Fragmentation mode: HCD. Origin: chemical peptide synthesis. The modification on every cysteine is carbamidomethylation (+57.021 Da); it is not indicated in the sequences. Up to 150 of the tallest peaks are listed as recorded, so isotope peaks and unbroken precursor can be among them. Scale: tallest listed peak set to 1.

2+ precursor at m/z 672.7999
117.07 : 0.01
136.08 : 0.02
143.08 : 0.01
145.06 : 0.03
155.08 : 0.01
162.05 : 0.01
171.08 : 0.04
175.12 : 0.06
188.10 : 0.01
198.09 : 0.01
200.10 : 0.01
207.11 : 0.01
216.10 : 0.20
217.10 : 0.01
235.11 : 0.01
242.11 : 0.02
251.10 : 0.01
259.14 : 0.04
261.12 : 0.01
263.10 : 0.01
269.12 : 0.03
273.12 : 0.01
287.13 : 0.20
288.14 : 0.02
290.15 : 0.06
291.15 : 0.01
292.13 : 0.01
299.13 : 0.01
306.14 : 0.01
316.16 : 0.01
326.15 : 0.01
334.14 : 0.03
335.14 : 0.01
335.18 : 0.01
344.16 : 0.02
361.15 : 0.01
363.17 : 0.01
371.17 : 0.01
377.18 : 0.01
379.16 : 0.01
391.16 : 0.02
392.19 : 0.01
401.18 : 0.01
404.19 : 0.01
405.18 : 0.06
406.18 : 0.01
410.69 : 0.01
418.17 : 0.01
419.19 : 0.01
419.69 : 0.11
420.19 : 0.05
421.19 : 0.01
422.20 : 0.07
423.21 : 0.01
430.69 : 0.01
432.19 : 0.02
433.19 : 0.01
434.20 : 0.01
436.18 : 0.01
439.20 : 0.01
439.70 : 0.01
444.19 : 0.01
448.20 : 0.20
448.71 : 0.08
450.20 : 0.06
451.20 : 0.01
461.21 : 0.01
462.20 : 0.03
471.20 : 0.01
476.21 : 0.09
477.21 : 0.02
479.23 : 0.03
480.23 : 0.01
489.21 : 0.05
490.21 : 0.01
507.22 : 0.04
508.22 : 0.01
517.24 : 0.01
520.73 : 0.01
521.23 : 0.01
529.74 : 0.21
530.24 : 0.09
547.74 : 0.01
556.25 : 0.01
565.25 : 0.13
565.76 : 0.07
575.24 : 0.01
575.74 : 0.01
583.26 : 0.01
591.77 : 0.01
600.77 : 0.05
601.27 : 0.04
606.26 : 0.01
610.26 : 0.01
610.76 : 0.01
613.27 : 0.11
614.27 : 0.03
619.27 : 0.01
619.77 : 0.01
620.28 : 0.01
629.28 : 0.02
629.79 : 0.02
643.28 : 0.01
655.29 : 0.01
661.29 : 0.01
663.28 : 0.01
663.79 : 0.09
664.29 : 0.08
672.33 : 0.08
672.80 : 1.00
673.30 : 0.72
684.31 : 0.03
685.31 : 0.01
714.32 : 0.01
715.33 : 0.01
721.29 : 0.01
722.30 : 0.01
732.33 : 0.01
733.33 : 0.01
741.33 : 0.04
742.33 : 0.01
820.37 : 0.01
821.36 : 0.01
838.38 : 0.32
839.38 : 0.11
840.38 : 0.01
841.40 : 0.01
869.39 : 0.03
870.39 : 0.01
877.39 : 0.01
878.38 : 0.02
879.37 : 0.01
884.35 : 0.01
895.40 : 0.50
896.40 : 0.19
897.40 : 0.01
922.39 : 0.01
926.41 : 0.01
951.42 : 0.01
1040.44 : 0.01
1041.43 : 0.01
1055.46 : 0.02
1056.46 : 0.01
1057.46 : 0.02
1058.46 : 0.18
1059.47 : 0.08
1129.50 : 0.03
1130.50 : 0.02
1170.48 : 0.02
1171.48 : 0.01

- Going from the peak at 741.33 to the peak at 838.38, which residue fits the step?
  The residue mass of proline (P) is 97.05, which matches the gap of 97.05.

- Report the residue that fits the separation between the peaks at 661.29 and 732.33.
  The distance between the peaks is 71.04, which fits the residue mass of alanine (A), 71.04.

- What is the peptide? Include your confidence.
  {"SGAAYGPGAHGEDR": "99%"}

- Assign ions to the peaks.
  - a2, 117.07
- imm. Y, 136.08
- int. AA, 143.08
- b2, 145.06
- int. GP, 155.08
- y1, 175.12
- a3, 188.10
- b3-H2O, 198.09
- int. GAA, 200.10
- int. AY-CO, 207.11
- b3, 216.10
- b3 M+1, 217.10
- int. AY, 235.11
- a4, 259.14
- b4-H2O, 269.12
- y2-NH3, 273.12
- b4, 287.13
- b4 M+1, 288.14
- y2, 290.15
- y2 M+1, 291.15
- int. AYG, 292.13
- int. AAY, 306.14
- y7^2+, 371.17
- y3-H2O, 401.18
- y8-H2O^2+, 410.69
- y3, 419.19
- y8^2+, 419.69
- y8^2+ M+1, 420.19
- a5, 422.20
- a5 M+1, 423.21
- b5-H2O, 432.19
- b5-H2O M+1, 433.19
- y9-H2O^2+, 439.20
- y9-H2O^2+ M+1, 439.70
- y9^2+, 448.20
- y9^2+ M+1, 448.71
- b5, 450.20
- b5 M+1, 451.20
- y4, 476.21
- y4 M+1, 477.21
- a6, 479.23
- a6 M+1, 480.23
- b6-H2O, 489.21
- b6-H2O M+1, 490.21
- b6, 507.22
- b6 M+1, 508.22
- y10-H2O^2+, 520.73
- y10-NH3^2+, 521.23
- y10^2+, 529.74
- y10^2+ M+1, 530.24
- y11-H2O^2+, 556.25
- y11^2+, 565.25
- y11^2+ M+1, 565.76
- y12-H2O^2+, 591.77
- y12^2+, 600.77
- y12^2+ M+1, 601.27
- y5, 613.27
- y5 M+1, 614.27
- y13^2+, 629.28
- y13^2+ M+1, 629.79
- b8-H2O, 643.28
- b8, 661.29
- precursor-H2O^2+, 663.79
- precursor-H2O^2+ M+1, 664.29
- precursor^2+, 672.80
- precursor^2+ M+1, 673.30
- y6, 684.31
- y6 M+1, 685.31
- b9-H2O, 714.32
- b9-H2O M+1, 715.33
- b9, 732.33
- b9 M+1, 733.33
- y7, 741.33
- y7 M+1, 742.33
- y8-H2O, 820.37
- y8-NH3, 821.36
- y8, 838.38
- y8 M+1, 839.38
- a10, 841.40
- b10, 869.39
- b10 M+1, 870.39
- y9-H2O, 877.39
- y9-H2O M+1, 878.38
- y9, 895.40
- y9 M+1, 896.40
- y9 M+2, 897.40
- b11, 926.41
- b12, 1055.46
- b12 M+1, 1056.46
- y10, 1058.46
- y10 M+1, 1059.47
- y11, 1129.50
- y11 M+1, 1130.50
- b13, 1170.48
- b13 M+1, 1171.48